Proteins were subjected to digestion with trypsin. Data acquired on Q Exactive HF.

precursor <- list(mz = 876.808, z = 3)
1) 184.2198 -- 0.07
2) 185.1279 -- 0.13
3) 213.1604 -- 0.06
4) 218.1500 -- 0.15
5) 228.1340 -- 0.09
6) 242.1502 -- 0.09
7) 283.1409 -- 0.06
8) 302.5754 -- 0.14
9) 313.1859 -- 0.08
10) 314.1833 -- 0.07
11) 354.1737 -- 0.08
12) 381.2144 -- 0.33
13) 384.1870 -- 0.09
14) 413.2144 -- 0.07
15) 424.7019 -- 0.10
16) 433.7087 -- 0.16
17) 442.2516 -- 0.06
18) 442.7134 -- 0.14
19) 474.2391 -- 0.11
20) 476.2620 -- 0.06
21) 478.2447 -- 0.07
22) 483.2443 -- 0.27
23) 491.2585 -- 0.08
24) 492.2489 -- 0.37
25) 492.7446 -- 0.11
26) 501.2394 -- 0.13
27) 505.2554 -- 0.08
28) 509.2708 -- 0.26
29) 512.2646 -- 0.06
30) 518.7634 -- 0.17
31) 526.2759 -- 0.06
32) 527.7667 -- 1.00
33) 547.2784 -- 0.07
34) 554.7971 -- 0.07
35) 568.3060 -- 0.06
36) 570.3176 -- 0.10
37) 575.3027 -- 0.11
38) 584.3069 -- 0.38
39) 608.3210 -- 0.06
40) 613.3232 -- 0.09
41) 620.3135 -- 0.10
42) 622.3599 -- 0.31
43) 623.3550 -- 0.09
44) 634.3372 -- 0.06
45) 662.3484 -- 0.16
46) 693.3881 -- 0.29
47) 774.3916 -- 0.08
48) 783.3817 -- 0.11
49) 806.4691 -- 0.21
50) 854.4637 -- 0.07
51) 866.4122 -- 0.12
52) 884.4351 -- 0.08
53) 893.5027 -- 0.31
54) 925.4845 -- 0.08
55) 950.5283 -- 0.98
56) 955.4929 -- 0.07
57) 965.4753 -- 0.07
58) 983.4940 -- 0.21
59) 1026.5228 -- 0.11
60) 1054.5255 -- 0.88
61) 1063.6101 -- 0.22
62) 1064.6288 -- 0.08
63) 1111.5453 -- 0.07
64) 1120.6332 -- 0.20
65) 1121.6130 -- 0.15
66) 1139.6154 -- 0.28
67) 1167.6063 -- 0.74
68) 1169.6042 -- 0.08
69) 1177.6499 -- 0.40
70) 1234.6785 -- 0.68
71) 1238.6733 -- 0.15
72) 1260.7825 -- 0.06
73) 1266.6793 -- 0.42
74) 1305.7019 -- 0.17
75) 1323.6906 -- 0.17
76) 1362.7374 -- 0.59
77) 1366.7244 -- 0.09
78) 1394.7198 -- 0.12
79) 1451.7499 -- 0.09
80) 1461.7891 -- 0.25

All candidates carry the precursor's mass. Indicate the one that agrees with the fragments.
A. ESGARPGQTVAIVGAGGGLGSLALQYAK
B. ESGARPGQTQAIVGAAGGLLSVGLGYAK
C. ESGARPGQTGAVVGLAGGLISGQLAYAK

Selected: A, ESGARPGQTVAIVGAGGGLGSLALQYAK. How many b and y ions match? 30 for A, 6 for B and 13 for C.

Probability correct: 0.99
Identified fragments: internal AI 185.1279, internal IV 213.1604, y2 218.1500, internal VGA 228.1340, internal LQ 242.1502, internal PGQ 283.1409, internal ALQ 313.1859, y3 381.2144, internal PGQT 384.1870, b9-H2O^2 433.7087, b9^2 442.7134, b10-H2O^2 483.2443, y4-H2O 491.2585, b10^2 492.2489, b5 501.2394, y4 509.2708, b11-H2O^2 518.7634, b11^2 527.7667, b12-H2O^2 575.3027, b12^2 584.3069, y5 622.3599, b14^2 662.3484, y6 693.3881, b18-H2O^2 774.3916, b8 783.3817, y7 806.4691, b9-H2O 866.4122, b9 884.4351, y8 893.5027, y9 950.5283, a10 955.4929, b10-H2O 965.4753, b10 983.4940, a11 1026.5228, b11 1054.5255, y10 1063.6101, y11 1120.6332, a12 1139.6154, b12 1167.6063, y12 1177.6499, y13 1234.6785, a13 1238.6733, b13 1266.6793, y14 1305.7019, b14 1323.6906, y15 1362.7374, b15 1394.7198, b16 1451.7499, y16 1461.7891